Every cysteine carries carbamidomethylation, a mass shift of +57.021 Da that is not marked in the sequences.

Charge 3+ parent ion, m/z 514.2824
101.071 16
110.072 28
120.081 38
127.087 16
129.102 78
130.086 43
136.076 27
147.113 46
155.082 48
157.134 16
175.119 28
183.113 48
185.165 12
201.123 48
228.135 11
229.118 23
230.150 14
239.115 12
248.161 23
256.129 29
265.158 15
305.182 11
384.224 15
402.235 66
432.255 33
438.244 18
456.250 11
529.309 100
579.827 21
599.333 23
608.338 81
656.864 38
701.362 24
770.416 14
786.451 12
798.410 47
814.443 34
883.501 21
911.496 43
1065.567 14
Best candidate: LDPGTISRGELPGTK (secure, 99%)
Formula: C66H113N19O23; Mass error: -0.2 ppm; Share of listed intensity explained: 60%; Backbone bonds with an ion: 8 of 14; Species: Homo sapiens; Neutral mass: 1539.825 Da; Order not fixed by the main ion series: L1-D2, I6-L11
Peak annotations:
  127.087 int(PG-CO)
  129.102 y1-H2O
  130.086 y1-NH3
  147.113 y1
  155.082 int(PG)
  201.123 a2
  229.118 b2
  230.150 y2-H2O
  248.161 y2
  256.129 int(PGT)
  305.182 y3
  384.224 y4-H2O
  402.235 y4
  438.244 y13+++
  529.309 y10++
  579.827 y11++
  599.333 y12-H2O++
  608.338 y12++
  656.864 y13++

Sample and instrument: The sample comes from Homo sapiens. Sample details: material: fibroblast cells; treatment: interleukin 1-beta; extract: nuclear protein fraction; method: data-dependent LC-MS/MS, Q Exactive, label-free. Digestion protease: trypsin. Note that fragmentation was by HCD.